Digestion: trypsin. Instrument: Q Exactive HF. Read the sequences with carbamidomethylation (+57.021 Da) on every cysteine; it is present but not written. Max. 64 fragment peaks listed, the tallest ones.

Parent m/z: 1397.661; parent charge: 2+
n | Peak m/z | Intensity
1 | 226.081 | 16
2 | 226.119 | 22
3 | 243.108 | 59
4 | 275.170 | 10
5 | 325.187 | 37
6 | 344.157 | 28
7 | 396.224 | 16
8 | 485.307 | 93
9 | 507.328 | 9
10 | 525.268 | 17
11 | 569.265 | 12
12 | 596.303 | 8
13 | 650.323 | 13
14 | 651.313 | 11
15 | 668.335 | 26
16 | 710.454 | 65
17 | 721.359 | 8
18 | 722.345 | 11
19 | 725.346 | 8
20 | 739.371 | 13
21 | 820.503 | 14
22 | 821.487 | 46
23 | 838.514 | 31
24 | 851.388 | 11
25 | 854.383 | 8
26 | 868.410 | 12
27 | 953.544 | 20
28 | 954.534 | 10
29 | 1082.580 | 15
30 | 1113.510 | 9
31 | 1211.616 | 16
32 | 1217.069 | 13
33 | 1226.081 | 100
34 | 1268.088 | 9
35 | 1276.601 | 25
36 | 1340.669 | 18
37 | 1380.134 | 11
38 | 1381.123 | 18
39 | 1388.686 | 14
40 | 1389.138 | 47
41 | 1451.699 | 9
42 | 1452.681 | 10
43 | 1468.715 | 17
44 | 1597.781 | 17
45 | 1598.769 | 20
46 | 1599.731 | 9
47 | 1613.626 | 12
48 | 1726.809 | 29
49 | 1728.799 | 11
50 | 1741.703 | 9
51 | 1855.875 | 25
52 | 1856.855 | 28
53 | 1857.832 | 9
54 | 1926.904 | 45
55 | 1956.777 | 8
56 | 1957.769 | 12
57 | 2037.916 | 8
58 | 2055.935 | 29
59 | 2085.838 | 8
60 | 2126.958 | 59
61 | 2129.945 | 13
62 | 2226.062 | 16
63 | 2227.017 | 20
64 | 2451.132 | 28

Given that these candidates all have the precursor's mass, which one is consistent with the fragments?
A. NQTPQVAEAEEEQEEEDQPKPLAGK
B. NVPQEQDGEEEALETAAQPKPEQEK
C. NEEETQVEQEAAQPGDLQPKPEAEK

A - NQTPQVAEAEEEQEEEDQPKPLAGK. Matches among the b and y ions: 27 for A, 2 for B and 1 for C.

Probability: 0.99
Ions assigned: y3 = 275.17 | y5 = 485.31 | y7 = 710.45 | y8 = 838.51 | y9 = 953.54 | y10 = 1082.58 | y11 = 1211.62 | y12 = 1340.67 | y13 = 1468.72 | y14 = 1597.78 | y15 = 1726.81 | y16 = 1855.88 | y17 = 1926.90 | y18 = 2055.94 | y19 = 2126.96 | y20 = 2226.06 | y20²⁺ = 1113.51 | y22 = 2451.13 | y22²⁺ = 1226.08 | y23²⁺ = 1276.60 | b2 = 243.11 | b3 = 344.16 | b5 = 569.27 | b6 = 668.34 | b7 = 739.37 | b8 = 868.41 | b17 = 1956.78 | y8-NH3 = 821.49 | y13-NH3 = 1451.70 | y18-H2O = 2037.92 | y22-H2O²⁺ = 1217.07 | y23-NH3²⁺ = 1268.09 | b2-NH3 = 226.08 | b6-H2O = 650.32 | b6-NH3 = 651.31 | b7-H2O = 721.36 | b7-NH3 = 722.35 | b8-NH3 = 851.39 | p-NH3²⁺ = 1389.14 | PQ internal = 226.12 | PQV internal = 325.19 | PQVA internal = 396.22 | PKPLA internal = 507.33 | PQVAE internal = 525.27 | PQVAEA internal = 596.30 | b17 isotope = 1957.77